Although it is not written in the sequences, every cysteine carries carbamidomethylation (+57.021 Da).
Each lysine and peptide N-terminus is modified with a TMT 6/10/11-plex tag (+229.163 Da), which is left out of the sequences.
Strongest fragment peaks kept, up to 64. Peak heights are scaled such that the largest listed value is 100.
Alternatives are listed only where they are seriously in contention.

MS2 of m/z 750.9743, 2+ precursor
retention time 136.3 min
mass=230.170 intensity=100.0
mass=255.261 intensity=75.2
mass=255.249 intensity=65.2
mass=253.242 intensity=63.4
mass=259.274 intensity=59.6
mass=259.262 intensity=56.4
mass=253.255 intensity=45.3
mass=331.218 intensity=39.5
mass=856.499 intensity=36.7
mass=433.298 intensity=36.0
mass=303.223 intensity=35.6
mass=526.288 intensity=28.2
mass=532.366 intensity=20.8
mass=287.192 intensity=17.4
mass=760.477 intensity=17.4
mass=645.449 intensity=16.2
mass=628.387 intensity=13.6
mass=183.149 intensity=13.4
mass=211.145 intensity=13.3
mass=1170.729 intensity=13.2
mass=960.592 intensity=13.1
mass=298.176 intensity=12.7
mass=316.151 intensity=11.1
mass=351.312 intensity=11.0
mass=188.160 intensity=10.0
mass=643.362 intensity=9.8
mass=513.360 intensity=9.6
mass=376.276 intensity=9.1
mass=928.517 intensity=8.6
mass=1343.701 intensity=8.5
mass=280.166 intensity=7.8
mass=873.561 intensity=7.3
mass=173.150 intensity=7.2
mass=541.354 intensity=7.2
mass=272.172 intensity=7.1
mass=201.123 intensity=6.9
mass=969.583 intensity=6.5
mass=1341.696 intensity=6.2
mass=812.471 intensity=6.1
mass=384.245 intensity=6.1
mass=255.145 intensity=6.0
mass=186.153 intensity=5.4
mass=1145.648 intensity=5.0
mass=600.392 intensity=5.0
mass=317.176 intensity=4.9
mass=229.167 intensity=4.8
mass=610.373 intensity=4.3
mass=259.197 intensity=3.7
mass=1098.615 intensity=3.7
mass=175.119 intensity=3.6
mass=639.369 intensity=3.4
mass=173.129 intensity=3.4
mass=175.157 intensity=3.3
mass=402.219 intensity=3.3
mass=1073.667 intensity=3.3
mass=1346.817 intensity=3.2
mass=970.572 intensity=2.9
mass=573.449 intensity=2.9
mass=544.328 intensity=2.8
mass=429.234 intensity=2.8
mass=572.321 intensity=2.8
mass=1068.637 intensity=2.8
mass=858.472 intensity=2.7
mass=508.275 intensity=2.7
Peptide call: TPLSIDIVGK
Reliability: 0.99
Formula: C63[13C]8H123N13[15N]2O19; Mass error: +0.8 ppm; Matched intensity: 45%; Bonds covered: 8 of 9; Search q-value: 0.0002; Protein's organism: Mytilus galloprovincialis; Measured neutral mass: 1499.934 Da; Stretches of unproven order: P2-L3
Ion assignments: 230.170 -> cleaved tag | 280.166 -> internal-PLS-H2O | 298.176 -> internal-PLS | 303.223 -> a1 | 316.151 -> internal-SID | 331.218 -> b1 | 376.276 -> y1 | 429.234 -> internal-LSID | 433.298 -> y2 | 513.360 -> a3 | 526.288 -> internal-PLSID | 532.366 -> y3 | 541.354 -> b3 | 600.392 -> a4 | 610.373 -> b4-H2O | 628.387 -> b4 | 639.369 -> internal-PLSIDI | 645.449 -> y4 | 760.477 -> y5 | 856.499 -> b6 | 873.561 -> y6 | 960.592 -> y7 | 969.583 -> b7 | 1170.729 -> y9

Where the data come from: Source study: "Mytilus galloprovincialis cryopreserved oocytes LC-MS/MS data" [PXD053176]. This sample is of Mytilus galloprovincialis origin. Enzymatic digestion was performed using trypsin. The peptides were measured on LTQ Orbitrap Elite.